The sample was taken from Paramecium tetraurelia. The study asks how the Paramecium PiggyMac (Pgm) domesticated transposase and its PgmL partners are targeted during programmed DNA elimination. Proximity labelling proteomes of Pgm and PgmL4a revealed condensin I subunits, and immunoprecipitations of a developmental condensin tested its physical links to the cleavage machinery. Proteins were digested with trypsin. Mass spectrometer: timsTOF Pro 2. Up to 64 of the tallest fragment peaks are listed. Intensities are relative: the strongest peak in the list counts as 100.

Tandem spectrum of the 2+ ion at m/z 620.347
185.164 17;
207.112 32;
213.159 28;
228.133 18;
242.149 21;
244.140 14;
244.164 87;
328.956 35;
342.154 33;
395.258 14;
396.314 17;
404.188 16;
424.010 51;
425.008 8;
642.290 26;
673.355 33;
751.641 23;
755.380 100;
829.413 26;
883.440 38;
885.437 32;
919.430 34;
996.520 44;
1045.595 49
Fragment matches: y2 +PK at 244.164, y9 at 1045.595, b2 +H[Carbamidomethyl]F at 342.154, b6 at 755.380, b7 +Q at 883.440, b8 +L at 996.520, internal-LN at 228.133, internal-QL at 242.149
Proposed peptide: H[Carbamidomethyl]FLNSVQLPK, probability 70%; else [Carbamidomethyl]-HFLNSVQLPK, probability 20%
Too few site-determining ions to place the modification firmly.
Measured neutral mass: 1238.679 Da